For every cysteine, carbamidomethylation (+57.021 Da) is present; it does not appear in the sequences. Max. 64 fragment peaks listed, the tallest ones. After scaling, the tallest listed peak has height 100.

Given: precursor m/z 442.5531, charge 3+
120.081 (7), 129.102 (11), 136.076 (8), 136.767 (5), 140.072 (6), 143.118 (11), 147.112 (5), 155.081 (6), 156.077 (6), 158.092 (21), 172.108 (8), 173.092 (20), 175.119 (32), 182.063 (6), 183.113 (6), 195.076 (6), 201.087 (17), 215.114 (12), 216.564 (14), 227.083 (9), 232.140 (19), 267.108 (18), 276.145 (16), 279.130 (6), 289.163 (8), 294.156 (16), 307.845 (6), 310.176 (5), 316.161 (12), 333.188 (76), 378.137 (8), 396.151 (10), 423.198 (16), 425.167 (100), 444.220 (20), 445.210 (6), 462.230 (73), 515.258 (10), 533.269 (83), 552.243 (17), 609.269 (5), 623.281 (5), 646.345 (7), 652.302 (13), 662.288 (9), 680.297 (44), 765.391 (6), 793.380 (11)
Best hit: GVHEEAGLAETGR, probability 99%
Mods: none | Molecular formula: C54H88N18O21 | Bond coverage: 10 of 12 | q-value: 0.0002 | From protein: ATP synthase subunit alpha (ATP1, A0A9P8NLK0) | Residues: 97-109 | Residues the ladder does not order: G1-H3
Peak identities:
a2	129.10
y1-NH3	158.09
int. EA-CO	173.09
y1	175.12
int. EA	201.09
y2-NH3	215.11
y2	232.14
int. HE	267.11
b3-H2O	276.15
b3	294.16
y3-NH3	316.16
y3	333.19
int. HEE-H2O	378.14
int. HEE	396.15
b4	423.20
y4-H2O	444.22
y4-NH3	445.21
y4	462.23
y5-H2O	515.26
y5	533.27
b5	552.24
b6	623.28
y6	646.35
a7	652.30
b7-H2O	662.29
b7	680.30
a8	765.39
b8	793.38

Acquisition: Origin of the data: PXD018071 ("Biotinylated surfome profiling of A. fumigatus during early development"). Species sampled: Aspergillus fumigatus CEA10. Sample details: strain: CEA10; extract: SDS buffer extract. The protease used was trypsin. Instrument used: Q Exactive HF.